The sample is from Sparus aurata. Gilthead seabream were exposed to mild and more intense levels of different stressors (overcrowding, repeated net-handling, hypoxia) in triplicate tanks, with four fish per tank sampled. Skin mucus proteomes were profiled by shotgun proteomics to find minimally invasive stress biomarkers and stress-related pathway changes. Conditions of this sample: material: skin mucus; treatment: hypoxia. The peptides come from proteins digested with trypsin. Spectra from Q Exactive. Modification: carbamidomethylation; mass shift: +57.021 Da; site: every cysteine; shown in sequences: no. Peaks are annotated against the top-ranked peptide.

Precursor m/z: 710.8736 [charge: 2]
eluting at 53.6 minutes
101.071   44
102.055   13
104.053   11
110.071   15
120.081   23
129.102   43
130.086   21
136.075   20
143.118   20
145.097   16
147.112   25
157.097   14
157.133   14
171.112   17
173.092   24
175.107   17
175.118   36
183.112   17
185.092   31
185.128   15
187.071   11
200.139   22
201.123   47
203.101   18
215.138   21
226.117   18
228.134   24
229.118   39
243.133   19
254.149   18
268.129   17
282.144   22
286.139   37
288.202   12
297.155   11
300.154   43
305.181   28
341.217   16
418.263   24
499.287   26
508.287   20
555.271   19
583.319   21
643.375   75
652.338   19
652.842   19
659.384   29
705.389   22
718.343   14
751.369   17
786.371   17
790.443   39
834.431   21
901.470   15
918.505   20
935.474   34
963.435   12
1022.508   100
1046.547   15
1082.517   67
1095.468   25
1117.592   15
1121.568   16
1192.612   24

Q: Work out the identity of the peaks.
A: y1+ at 147.112 | y3+ at 305.181 | y4+ at 418.263 | y6+ at 643.375 | y7+ at 790.443 | y8+ at 918.505 | y9+ at 1046.547 | y10+ at 1117.592 | b2+ at 203.101 | y1-H2O+ at 129.102 | y1-NH3+ at 130.086 | y8-NH3+ at 901.470 | b2-H2O+ at 185.092 | b3-H2O+ at 286.139 | a2+ at 175.107 | imm Q at 101.071 | imm F at 120.081

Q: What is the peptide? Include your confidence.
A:
1. TTTAQQFPQIGTK (0.99)

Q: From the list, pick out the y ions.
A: y1, y3, y4, y6, y7, y8, y9 and y10.

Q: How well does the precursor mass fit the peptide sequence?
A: The error is -2.2 ppm relative to the theoretical m/z of 710.8752.

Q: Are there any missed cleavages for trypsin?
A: No missed sites.